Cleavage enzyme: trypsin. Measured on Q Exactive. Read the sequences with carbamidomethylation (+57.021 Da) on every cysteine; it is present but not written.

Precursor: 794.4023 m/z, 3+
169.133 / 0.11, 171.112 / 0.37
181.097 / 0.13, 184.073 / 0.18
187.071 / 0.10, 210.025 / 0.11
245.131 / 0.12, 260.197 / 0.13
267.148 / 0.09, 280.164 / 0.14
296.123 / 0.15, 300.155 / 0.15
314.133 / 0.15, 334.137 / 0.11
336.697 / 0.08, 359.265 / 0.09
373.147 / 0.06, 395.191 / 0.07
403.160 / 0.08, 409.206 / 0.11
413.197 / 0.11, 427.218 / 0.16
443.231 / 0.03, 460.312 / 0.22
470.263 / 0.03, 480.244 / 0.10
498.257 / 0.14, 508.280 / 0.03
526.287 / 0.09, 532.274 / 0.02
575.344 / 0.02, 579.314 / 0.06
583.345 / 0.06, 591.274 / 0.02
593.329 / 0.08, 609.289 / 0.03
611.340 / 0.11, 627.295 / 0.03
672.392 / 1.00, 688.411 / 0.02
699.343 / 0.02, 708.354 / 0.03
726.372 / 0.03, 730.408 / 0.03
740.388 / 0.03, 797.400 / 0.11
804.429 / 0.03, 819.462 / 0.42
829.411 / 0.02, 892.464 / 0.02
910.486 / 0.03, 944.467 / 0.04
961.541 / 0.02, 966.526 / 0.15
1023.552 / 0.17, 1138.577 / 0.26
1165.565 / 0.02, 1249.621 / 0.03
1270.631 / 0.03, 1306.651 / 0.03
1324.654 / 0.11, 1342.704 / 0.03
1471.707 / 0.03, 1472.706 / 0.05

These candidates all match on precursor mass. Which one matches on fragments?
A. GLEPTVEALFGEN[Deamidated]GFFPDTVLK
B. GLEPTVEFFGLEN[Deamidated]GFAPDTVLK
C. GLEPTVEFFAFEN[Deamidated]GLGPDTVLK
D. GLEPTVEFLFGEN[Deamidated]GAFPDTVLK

Option A.

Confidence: high
Annotation: 260.197 is y2 | 359.265 is y3 | 460.312 is y4 | 575.344 is y5 | 672.392 is y6 | 336.697 is y6^2+ | 819.462 is y7 | 966.526 is y8 | 1023.552 is y9 | 1138.577 is y10 | 1324.654 is y12 | 1471.707 is y13 | 171.112 is b2 | 300.155 is b3 | 498.257 is b5 | 726.372 is b7 | 797.400 is b8 | 910.486 is b9 | 1249.621 is y11-H2O | 480.244 is b5-H2O | 579.314 is b6-H2O | 708.354 is b7-H2O | 470.263 is a5 | 187.071 is int(GE) | 296.123 is int(PDT-H2O) | 314.133 is int(PDT) | 334.137 is int(FGE) | 427.218 is int(EPTV) | 526.287 is int(PDTVL) | 611.340 is int(PTVEAL) | 1472.706 is y13 M+1